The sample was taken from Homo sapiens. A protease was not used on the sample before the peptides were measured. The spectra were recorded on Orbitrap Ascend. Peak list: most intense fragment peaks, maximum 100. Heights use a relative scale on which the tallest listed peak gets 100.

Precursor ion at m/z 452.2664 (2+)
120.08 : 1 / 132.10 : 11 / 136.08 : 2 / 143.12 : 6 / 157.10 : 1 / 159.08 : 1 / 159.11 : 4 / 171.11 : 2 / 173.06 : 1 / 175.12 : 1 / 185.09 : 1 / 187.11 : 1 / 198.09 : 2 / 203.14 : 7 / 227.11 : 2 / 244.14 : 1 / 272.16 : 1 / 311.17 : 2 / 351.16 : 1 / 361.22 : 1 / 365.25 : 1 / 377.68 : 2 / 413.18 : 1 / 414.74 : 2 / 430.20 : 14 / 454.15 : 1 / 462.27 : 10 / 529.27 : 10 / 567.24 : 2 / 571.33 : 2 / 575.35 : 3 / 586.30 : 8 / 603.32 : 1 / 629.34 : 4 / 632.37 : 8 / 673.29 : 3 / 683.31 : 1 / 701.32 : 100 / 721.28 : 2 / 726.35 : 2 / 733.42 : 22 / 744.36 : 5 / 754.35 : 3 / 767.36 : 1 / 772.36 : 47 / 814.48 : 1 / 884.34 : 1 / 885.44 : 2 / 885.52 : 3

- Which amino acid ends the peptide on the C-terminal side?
  R = arginine.

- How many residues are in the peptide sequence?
  Peptide length = 9 residues.

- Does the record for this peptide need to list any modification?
  The answer is no.

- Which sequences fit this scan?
  1) AVTGITVSR, probability 0.99

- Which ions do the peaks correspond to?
  y(7) (733.42), y(4) (462.27), y(6) (632.37), a(2) (143.12), y(5) (575.35), b(4)-H2O (311.17), b(2) (171.11), y(1) (175.12), b(3) (272.16), y(8)-H2O (814.48), y(3) (361.22), y(2)-H2O (244.14)

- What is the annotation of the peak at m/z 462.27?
  m/z 462.27 corresponds to y(4), i.e. the last 4 residues (TVSR), charge 1+.

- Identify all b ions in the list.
  b2 and b3.

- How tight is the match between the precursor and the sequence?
  Since the calculated m/z is 452.2665, the error works out to -0.3 ppm.

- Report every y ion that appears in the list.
  y1, y3, y4, y5, y6 and y7.